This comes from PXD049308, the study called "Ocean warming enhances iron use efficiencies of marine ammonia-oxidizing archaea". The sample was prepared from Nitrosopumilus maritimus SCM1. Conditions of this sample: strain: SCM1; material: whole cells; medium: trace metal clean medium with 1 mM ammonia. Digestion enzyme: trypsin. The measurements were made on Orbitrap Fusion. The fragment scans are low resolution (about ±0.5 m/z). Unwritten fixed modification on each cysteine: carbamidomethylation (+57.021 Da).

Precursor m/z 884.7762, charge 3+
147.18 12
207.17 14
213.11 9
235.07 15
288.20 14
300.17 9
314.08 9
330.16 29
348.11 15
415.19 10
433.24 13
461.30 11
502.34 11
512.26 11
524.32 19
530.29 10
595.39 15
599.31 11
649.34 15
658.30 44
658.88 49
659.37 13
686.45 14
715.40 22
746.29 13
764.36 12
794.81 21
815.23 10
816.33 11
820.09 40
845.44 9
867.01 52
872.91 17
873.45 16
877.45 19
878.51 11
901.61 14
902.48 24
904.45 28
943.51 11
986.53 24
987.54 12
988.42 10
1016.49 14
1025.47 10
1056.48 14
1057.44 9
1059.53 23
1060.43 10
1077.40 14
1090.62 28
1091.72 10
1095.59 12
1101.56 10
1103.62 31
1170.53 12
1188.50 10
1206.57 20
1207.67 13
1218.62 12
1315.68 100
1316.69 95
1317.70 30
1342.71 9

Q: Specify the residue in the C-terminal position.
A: Residue: lysine (K).

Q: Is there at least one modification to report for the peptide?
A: The answer is no.

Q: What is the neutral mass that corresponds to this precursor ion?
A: Taking the proton mass 1.00728 off the m/z and then multiplying by 3 gives 2651.307 Da.

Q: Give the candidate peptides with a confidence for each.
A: FSILPESSESFLPDSDWNVEILK - almost certain, 99%

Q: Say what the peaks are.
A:
  147.18 y1
  207.17 a2
  235.07 b2
  330.16 b3-H2O
  348.11 b3
  461.30 b4
  502.34 y4
  658.30 y11^2
  715.40 y6
  901.61 y7
  1016.49 y8
  1059.53 b10-H2O
  1060.43 b10-H2O iso1
  1077.40 b10
  1103.62 y9
  1206.57 b11-H2O
  1207.67 b11-H2O iso1
  1218.62 y10
  1315.68 y11
  1316.69 y11 iso1

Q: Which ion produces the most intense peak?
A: m/z 1315.68: y11, the last 11 residues (PDSDWNVEILK), charge 1+.

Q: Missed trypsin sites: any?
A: No, none.

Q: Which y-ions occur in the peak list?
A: y1, y4, y6, y7, y8, y9, y10 and y11.